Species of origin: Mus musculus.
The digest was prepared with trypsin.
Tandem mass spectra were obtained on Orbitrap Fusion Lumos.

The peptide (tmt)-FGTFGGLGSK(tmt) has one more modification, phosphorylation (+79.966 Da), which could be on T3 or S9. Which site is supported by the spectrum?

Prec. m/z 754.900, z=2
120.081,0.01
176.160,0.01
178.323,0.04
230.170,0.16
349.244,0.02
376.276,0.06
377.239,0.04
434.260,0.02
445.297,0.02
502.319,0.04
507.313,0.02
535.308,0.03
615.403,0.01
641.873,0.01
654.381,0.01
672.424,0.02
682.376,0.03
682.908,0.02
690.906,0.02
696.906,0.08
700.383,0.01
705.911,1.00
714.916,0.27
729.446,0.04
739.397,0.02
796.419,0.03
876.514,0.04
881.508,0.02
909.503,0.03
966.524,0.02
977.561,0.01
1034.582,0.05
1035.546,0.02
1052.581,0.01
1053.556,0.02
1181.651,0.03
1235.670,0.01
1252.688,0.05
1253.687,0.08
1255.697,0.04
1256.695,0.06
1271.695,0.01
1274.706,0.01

site: S9 | peptide: (tmt)-FGTFGGLGS(ph)K(tmt). A fit to b3 at 535.308, b6 at 796.419 and b7 at 909.503 is obtained with S9 and not with T3.

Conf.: confident, 99%
Ions assigned: y1 +K(tmt) 376.276 | b1 +(tmt)-F 377.239 | b2 +G 434.260 | b3 +T 535.308 | b4 +F 682.376 | b5 +G 739.397 | b6 +G 796.419 | b7 +L 909.503 | b8 +G 966.524 | y2-H3PO4 445.297 | y3-H3PO4 502.319 | y4-H3PO4 615.403 | y5-H3PO4 672.424 | y6-H3PO4 729.446 | y7-H3PO4 876.514 | y8-H3PO4 977.561 | y9-H3PO4 1034.582 | b9-H3PO4 1035.546 | a1 349.244 | a3 507.313 | a4 654.381 | a7 881.508 | parent-H3PO4 2+ 705.911 | F immonium 120.081 | cleaved tag 230.170